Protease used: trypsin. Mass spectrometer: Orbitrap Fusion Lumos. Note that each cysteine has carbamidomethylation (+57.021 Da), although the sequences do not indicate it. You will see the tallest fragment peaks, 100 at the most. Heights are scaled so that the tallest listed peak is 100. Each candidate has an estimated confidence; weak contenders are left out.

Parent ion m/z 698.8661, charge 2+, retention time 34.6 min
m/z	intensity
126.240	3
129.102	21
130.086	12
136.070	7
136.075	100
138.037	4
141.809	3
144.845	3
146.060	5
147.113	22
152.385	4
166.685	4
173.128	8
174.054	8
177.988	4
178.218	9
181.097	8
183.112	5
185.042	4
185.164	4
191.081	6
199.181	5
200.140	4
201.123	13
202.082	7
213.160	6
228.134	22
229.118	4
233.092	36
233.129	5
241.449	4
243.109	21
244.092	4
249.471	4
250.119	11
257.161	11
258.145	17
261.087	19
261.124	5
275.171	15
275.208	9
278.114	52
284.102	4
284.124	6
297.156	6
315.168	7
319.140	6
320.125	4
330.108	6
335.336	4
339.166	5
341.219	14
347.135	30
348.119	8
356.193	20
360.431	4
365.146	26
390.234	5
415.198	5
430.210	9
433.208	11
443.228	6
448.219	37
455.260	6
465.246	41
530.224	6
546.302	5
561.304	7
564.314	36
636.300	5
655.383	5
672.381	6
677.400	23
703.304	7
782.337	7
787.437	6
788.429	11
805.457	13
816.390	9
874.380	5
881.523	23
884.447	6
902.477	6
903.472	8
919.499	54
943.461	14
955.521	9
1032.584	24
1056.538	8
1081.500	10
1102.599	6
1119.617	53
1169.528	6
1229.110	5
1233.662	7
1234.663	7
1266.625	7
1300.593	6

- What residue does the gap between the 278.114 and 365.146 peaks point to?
  The match is serine (S): gap 87.032, residue mass 87.032.

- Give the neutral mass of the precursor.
  The expression (m/z − 1.00728) × 2 evaluates to 1395.718 Da.

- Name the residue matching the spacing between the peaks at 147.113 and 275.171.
  The gap comes to 128.058. The residue that fits is glutamine (Q), residue mass 128.059.

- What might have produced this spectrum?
  1. YNSLNQLVW(kyn)QK | 90%

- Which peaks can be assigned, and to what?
  y1-H2O at 129.102; y1-NH3 at 130.086; Imm-Y at 136.075; y1 at 147.113; internal-SL-CO at 173.128; internal-SL-H2O at 183.112; internal-LV-CO at 185.164; internal-LN-CO at 200.140; internal-SL at 201.123; internal-NS at 202.082; internal-LV at 213.160; internal-LN at 228.134; internal-NQ at 243.109; a2 at 250.119; y2-H2O at 257.161; y2-NH3 at 258.145; b2-NH3 at 261.087; y2 at 275.171; b2 at 278.114; internal-NSL-H2O at 297.156; internal-NSL at 315.168; internal-W(kyn)Q at 319.140; internal-QLV at 341.219; b3-H2O at 347.135; b3-NH3 at 348.119; internal-LNQ at 356.193; b3 at 365.146; internal-SLNQ at 443.228; y3-NH3 at 448.219; internal-NQLV at 455.260; y3 at 465.246; y4-H2O at 546.302; y4 at 564.314; y5 at 677.400; b6-NH3 at 703.304; y6-NH3 at 788.429; y6 at 805.457; b7-NH3 at 816.390; y7-NH3 at 902.477; y7 at 919.499; y8 at 1032.584; y9-NH3 at 1102.599; y9 at 1119.617; y10 at 1233.662; y10 isotope at 1234.663